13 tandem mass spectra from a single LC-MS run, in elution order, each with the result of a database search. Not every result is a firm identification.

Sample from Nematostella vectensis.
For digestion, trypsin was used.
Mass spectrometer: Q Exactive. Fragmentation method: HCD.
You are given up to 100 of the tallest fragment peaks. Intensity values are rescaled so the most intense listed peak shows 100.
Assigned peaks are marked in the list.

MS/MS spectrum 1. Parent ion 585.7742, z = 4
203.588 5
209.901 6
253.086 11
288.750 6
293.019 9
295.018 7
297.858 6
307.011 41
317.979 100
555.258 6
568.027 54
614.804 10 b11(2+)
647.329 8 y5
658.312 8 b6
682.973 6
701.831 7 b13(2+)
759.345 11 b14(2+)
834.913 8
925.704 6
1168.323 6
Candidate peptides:
- RVTDGERPESTSSDSSDQEKK picked at isotope +2 | 80%

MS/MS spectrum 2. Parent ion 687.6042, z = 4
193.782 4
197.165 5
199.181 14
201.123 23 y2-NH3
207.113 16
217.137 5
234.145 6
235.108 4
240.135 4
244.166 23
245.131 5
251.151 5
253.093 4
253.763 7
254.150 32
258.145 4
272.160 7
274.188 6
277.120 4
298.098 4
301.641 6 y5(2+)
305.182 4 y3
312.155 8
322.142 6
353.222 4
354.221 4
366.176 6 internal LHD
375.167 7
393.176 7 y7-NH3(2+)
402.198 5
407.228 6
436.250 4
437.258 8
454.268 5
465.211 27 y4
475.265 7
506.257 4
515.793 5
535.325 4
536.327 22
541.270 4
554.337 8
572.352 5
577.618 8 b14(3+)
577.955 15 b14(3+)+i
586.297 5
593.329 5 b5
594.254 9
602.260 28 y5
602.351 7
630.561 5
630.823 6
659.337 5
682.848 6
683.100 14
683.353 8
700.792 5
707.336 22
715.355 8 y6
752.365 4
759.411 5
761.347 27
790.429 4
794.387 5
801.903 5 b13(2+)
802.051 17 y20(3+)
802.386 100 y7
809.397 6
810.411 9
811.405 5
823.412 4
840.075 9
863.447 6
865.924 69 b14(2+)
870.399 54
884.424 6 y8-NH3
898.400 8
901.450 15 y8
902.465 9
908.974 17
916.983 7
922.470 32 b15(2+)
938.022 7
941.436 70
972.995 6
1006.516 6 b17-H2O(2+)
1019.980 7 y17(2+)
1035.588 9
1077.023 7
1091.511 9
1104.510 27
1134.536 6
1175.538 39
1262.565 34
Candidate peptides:
- KVLHDLGEEYRDFQLVSLHC[Carbamidomethyl]SAK picked at isotope +3 | 99%

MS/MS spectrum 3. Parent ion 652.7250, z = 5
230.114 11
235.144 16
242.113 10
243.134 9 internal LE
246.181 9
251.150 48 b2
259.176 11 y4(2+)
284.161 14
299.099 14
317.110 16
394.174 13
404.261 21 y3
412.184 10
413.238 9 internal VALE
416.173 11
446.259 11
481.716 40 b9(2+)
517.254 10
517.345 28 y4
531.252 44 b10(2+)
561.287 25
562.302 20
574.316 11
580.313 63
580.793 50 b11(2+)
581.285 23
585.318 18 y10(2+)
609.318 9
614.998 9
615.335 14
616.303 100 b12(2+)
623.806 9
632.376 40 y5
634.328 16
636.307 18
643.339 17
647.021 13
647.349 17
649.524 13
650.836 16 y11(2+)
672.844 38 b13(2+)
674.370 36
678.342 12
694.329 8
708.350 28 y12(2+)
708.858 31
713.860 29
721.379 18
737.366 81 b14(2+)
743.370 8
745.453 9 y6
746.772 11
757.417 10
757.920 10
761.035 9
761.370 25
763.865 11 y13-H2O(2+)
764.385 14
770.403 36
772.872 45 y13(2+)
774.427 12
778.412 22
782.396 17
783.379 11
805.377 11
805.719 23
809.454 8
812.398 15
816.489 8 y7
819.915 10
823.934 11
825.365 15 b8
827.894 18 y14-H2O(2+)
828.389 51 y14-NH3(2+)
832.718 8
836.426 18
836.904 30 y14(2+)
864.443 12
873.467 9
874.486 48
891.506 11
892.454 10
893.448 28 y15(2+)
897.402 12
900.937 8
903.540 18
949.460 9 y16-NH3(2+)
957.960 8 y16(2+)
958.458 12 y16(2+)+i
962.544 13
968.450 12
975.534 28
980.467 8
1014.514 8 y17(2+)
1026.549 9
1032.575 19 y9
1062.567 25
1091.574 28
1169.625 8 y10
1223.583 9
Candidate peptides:
- HLAANTGC[Carbamidomethyl]HVVALELQEDMHESAIDLTKR picked at isotope +1 | 99%

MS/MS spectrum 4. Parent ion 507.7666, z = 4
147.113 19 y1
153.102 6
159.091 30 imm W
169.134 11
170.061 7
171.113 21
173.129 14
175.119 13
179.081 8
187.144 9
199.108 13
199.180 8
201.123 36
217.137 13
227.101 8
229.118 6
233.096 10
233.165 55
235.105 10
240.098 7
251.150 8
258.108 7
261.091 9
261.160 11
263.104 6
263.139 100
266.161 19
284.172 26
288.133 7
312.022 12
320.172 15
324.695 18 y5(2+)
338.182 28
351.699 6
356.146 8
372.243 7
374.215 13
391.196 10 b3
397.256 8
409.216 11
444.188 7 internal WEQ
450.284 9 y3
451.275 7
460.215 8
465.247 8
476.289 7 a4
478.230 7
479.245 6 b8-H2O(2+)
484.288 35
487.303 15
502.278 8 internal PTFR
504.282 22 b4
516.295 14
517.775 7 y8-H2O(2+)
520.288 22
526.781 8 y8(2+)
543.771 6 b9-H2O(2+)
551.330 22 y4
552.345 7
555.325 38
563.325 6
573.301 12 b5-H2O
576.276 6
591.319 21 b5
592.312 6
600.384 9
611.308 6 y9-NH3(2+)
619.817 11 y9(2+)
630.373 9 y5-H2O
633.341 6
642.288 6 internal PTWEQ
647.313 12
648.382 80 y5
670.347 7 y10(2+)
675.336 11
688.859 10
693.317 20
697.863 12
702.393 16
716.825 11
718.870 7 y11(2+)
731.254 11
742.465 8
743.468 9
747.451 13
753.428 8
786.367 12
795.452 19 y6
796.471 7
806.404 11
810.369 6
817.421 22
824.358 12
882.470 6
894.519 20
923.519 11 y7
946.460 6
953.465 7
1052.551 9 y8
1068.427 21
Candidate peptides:
- KFDISPTWEQFPTFRK picked at isotope +1 | 99%

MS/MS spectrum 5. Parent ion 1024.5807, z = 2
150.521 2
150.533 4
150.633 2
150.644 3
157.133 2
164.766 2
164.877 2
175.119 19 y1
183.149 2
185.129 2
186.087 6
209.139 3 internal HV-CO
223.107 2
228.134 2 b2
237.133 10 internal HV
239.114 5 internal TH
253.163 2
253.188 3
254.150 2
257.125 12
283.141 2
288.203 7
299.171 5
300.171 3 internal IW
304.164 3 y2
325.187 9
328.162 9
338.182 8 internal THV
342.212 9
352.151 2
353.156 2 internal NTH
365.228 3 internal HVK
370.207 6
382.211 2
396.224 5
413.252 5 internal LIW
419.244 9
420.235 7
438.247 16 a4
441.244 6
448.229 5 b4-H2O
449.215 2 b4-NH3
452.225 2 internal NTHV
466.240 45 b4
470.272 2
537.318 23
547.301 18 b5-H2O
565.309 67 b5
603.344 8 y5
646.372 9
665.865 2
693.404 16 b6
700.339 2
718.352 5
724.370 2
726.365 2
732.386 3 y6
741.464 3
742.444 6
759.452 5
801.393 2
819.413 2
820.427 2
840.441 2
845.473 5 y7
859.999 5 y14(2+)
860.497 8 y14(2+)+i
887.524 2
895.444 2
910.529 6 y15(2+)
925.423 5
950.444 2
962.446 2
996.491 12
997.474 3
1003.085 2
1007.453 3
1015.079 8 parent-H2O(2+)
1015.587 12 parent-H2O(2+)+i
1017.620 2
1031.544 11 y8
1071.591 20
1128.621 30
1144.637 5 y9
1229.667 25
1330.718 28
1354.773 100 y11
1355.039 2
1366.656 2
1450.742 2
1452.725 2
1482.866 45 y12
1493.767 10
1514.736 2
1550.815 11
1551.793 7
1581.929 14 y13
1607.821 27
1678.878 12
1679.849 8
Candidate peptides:
- LNTHVKPLIWIESVIER picked at isotope +1 | 90%

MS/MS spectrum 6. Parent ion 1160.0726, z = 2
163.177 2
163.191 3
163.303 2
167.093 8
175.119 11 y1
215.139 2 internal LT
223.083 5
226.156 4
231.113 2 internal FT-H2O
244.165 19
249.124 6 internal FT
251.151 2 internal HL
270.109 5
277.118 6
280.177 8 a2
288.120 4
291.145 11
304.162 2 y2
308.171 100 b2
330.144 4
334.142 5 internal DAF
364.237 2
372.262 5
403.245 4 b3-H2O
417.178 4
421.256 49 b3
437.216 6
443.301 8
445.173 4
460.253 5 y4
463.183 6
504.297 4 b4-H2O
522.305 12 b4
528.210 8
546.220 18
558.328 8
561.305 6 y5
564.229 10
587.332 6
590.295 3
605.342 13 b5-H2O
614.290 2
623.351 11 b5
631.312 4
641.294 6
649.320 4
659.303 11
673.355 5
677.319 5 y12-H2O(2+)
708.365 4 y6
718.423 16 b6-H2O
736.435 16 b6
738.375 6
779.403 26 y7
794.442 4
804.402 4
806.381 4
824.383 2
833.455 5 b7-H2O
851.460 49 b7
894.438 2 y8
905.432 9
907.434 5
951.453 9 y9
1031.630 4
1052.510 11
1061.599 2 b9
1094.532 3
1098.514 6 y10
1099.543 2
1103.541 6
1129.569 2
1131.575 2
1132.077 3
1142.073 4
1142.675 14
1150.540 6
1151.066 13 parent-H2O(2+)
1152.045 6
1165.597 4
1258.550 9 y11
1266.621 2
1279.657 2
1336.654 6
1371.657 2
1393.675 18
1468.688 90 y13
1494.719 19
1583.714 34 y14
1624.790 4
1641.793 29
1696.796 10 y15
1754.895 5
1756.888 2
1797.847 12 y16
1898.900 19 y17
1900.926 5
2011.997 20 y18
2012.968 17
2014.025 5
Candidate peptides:
- [Carbamidomethyl]-LHLTTIDPIC[Carbamidomethyl]FGDAFTGVER | 35%
- LH[Carbamidomethyl]LTTIDPIC[Carbamidomethyl]FGDAFTGVER | 35%

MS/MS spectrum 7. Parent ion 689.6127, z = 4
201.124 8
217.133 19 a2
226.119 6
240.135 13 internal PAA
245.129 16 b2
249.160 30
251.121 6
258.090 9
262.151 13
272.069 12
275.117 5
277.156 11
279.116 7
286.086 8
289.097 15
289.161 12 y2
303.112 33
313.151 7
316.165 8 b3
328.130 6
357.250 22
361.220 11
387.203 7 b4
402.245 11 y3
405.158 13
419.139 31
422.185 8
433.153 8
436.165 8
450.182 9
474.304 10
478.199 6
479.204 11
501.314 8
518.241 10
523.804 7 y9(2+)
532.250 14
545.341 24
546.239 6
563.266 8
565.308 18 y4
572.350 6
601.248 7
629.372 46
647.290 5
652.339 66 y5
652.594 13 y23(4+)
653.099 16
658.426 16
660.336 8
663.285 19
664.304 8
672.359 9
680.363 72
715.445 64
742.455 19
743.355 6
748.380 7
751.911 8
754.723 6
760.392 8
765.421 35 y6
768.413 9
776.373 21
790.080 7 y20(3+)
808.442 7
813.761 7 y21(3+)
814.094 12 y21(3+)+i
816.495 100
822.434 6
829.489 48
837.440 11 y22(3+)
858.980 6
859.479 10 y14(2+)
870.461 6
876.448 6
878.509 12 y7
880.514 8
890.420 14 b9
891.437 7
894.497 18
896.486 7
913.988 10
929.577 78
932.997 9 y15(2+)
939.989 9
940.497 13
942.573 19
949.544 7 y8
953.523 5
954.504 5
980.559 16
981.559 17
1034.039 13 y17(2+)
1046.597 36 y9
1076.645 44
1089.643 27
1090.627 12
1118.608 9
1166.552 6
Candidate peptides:
- FPAASTLSDFWDKNKPALLSYINR picked at isotope +1 | 99%

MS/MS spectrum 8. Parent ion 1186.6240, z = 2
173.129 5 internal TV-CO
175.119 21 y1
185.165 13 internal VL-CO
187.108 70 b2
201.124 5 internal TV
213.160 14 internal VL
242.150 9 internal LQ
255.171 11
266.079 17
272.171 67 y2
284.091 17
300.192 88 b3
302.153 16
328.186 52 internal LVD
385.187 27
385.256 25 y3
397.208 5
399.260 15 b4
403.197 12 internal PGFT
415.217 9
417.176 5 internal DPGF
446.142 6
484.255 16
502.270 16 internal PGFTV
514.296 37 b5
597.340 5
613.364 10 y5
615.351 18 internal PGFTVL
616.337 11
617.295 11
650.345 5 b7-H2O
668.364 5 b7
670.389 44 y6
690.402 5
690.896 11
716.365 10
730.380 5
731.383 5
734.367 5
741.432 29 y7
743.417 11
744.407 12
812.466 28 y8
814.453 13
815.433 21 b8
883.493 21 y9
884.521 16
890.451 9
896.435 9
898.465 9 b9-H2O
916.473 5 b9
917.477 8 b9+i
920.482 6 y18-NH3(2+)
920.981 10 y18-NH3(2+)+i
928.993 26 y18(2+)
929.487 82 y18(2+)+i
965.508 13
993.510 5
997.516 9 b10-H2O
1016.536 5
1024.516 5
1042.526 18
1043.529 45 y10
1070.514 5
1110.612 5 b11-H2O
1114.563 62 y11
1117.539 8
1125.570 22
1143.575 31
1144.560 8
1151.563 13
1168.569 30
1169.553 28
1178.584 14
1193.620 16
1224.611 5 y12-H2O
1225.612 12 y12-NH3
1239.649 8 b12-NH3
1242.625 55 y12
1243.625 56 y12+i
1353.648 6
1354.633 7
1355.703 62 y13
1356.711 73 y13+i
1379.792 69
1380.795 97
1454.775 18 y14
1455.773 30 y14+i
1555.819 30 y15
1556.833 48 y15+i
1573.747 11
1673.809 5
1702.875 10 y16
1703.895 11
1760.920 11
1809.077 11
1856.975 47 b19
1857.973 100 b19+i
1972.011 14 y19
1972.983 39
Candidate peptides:
- SVLVDPGFTVLQAC[Carbamidomethyl]AAAGVEIPR picked at isotope +2 | 98%

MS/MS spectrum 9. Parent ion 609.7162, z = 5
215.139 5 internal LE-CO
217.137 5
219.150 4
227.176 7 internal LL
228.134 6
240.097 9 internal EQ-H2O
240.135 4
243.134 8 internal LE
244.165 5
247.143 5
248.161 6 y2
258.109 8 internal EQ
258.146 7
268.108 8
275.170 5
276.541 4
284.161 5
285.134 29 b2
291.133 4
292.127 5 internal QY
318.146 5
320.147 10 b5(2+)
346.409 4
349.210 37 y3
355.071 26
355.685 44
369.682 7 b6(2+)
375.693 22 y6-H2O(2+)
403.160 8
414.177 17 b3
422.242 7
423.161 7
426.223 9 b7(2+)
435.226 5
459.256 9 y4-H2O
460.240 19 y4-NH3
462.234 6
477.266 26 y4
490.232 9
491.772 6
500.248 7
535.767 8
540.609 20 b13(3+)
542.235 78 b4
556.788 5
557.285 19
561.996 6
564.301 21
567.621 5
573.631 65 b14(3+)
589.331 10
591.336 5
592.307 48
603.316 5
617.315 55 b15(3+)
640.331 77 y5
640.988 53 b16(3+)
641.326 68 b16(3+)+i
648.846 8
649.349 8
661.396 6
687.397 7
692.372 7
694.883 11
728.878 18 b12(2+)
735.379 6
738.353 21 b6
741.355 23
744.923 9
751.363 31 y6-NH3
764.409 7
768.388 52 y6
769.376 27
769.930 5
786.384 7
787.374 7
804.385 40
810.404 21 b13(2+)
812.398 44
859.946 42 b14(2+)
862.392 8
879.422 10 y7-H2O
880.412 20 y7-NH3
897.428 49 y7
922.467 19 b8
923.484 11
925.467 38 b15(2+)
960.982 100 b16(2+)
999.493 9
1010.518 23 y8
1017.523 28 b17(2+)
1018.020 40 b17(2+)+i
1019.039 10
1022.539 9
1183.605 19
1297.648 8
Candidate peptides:
- FHEQPVIAIFHHYVMALLEQYQTTK picked at isotope +1 | 99%

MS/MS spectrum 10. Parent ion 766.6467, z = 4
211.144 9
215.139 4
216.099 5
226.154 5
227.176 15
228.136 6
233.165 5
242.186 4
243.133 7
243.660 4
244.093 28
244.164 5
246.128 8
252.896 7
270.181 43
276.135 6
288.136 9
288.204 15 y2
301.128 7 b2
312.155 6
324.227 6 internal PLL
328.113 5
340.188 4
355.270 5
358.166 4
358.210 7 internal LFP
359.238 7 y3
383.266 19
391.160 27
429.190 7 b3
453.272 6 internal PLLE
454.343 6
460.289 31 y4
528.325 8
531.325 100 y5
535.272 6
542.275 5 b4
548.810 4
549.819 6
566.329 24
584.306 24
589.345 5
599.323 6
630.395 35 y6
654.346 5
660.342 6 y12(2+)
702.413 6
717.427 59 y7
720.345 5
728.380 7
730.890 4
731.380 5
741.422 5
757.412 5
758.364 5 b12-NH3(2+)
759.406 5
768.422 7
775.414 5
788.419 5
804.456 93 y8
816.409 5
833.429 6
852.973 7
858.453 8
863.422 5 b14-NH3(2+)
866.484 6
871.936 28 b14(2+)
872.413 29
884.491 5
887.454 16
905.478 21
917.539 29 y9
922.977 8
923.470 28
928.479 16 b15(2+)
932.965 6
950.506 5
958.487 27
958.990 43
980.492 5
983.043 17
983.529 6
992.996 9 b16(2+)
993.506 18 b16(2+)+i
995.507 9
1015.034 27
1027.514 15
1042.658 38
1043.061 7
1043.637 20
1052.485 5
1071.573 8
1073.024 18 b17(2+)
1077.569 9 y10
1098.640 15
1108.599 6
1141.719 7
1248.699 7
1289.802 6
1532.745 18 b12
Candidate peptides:
- WNQLKDEDKDLFPLLEC[Carbamidomethyl]LSSVATALR picked at isotope +2 | 99%

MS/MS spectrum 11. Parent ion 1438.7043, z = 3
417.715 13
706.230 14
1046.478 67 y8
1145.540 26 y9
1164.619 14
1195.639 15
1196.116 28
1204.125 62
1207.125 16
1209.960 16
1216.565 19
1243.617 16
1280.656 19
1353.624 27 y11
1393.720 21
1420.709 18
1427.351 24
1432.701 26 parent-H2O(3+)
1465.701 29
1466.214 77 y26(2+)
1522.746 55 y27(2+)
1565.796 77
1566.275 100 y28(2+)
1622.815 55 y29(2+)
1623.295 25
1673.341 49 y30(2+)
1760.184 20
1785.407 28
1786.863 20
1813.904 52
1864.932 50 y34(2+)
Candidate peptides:
- MYYQTGPQTLSLGSGC[Carbamidomethyl]N[Deamidated]QVGVILHELLHAVGFWHEQSR | 70%
- MYYQTGPQTLSLGSGC[Carbamidomethyl]NQ[Deamidated]VGVILHELLHAVGFWHEQSR | 15%

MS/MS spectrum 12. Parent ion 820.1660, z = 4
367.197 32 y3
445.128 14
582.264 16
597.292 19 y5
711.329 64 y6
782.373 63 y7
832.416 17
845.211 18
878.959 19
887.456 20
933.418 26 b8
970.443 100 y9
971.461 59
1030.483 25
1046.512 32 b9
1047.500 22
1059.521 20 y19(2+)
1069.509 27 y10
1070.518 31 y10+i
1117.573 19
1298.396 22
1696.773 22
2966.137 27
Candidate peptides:
- LVNNSFEELIAFQNALKEFVSTANTEYGK picked at isotope +1 | 90%

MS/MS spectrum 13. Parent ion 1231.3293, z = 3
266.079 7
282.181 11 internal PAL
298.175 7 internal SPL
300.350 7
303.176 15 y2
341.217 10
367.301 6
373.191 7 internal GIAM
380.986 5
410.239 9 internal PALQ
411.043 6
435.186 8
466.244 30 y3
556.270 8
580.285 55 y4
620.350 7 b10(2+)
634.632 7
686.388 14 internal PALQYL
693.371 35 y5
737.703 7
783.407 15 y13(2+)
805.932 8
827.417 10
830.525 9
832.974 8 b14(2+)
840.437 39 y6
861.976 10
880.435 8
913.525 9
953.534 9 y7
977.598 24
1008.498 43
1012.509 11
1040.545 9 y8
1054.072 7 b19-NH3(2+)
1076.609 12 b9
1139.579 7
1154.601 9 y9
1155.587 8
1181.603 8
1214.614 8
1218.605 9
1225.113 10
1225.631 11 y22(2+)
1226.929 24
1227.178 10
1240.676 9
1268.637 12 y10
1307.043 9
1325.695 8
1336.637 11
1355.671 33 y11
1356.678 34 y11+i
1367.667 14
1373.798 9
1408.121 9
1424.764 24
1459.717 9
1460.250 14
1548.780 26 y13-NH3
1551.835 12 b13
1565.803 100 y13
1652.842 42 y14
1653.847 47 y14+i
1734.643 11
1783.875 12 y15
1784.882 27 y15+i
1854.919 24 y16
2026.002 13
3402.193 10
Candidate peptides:
- KVPALQYLYYLAQIGIAMSPLSNNSLFLNYQR picked at isotope +3 | 98%